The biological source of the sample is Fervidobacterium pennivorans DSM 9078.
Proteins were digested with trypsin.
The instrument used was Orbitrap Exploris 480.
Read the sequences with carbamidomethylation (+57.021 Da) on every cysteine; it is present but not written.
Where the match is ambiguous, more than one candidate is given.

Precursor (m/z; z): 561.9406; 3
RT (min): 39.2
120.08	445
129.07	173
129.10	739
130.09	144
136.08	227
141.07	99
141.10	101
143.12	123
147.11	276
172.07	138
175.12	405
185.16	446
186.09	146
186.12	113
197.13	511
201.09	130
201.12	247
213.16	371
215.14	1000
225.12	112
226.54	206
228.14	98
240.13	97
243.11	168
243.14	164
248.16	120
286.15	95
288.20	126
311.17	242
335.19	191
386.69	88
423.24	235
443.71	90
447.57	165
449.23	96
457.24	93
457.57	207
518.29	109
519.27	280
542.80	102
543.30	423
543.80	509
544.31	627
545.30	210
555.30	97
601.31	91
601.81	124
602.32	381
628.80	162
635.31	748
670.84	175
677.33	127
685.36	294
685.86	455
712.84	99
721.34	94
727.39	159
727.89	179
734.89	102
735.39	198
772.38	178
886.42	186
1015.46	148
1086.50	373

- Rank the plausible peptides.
  EIANGIAENHPDTFR
Estimated confidence: 0.99

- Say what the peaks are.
  175.12 y1 | 423.24 y3 | 635.31 y5 | 772.38 y6 | 386.69 y6 2+ | 886.42 y7 | 443.71 y7 2+ | 1015.46 y8 | 1086.50 y9 | 628.80 y11 2+ | 721.34 y13 2+ | 243.14 b2 | 712.84 y13-NH3 2+ | 225.12 b2-H2O | 215.14 a2 | 243.11 int. ANG | 120.08 immonium F

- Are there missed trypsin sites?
  Missed cleavages: none.

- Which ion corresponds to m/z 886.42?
  Ion y7 is the peak at m/z 886.42: the last 7 residues (NHPDTFR), charge 1+.

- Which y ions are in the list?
  y1, y3, y5, y6, y7, y8, y9, y11 and y13.